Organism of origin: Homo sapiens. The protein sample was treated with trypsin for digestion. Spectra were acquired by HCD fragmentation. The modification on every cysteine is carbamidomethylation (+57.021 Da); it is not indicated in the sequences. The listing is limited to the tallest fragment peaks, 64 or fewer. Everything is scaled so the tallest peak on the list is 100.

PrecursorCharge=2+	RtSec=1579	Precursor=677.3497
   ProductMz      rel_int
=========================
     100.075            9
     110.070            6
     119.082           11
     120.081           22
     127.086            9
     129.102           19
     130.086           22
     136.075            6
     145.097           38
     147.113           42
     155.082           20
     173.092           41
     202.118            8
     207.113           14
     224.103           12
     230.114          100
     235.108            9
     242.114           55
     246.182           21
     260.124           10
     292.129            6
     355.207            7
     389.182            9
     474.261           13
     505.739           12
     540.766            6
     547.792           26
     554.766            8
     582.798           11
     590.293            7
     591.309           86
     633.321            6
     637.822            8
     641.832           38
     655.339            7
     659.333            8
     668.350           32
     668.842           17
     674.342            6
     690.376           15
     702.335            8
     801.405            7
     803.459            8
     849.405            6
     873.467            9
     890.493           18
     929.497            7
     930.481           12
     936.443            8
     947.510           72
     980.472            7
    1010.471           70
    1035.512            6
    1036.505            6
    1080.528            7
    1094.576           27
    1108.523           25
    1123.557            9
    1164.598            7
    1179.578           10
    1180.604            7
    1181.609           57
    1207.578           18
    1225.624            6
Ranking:
  ATSFGSLRCQVK (0.99)
Explained intensity: 70%; Backbone bonds with an ion: 10 of 11; Source protein: Thyroglobulin (TG, P01266); Residues: 1654-1665; Taxon: Homo sapiens; Precursor neutral mass: 1352.685 Da; Order not fixed by the main ion series: R8-C9
Fragment matches:
120.08	F immonium
129.10	y1-H2O
130.09	y1-NH3
145.10	a2
147.11	y1
155.08	b2-H2O
173.09	b2
207.11	SF-CO internal
235.11	SF internal
242.11	b3-H2O
246.18	y2
260.12	b3
292.13	SFG internal
389.18	b4-H2O
474.26	y8^2+
547.79	y9^2+
554.77	b10^2+
582.80	y10-NH3^2+
591.31	y10^2+
633.32	y11-NH3^2+
641.83	y11^2+
668.35	precursor-H2O^2+
668.84	precursor-NH3^2+
690.38	y5
803.46	y6
873.47	y7-NH3
890.49	y7
929.50	y8-H2O
930.48	y8-NH3
947.51	y8
980.47	b9
1080.53	a10
1094.58	y9
1108.52	b10
1164.60	y10-NH3
1181.61	y10
1207.58	b11